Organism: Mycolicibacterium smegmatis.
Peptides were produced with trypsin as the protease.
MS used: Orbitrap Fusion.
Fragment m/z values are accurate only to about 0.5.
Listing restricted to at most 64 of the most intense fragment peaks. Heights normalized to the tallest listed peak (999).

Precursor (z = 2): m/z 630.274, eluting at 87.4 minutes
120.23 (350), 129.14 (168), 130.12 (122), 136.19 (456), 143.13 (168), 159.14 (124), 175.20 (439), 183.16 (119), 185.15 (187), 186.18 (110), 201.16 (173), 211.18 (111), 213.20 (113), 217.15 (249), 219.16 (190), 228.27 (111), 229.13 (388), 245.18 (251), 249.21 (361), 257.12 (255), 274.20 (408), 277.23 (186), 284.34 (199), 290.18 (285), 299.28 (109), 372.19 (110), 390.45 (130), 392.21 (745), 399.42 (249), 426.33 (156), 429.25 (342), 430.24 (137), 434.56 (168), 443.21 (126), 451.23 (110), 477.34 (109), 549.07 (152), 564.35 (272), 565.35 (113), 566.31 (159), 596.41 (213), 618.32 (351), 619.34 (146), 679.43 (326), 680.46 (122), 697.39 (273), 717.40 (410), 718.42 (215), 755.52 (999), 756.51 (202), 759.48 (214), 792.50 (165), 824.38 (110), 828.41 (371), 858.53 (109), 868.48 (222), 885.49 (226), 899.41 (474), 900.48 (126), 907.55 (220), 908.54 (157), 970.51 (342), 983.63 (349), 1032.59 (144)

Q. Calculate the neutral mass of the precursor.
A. The m/z less the proton mass (1.00728), all multiplied by 2, is 1258.533 Da.

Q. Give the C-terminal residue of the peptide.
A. R, arginine.

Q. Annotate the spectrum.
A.
  175.20 y1
  566.31 y4
  697.39 y5
  828.41 y6
  899.41 y7
  970.51 y8
  143.13 b2
  290.18 b3
  120.23 imm. F
  900.48 y7 13C

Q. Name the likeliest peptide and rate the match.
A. AAFAAMMEMMR (99%)

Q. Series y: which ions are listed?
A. y1, y4, y5, y6, y7 and y8.

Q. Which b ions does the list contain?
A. b2 and b3.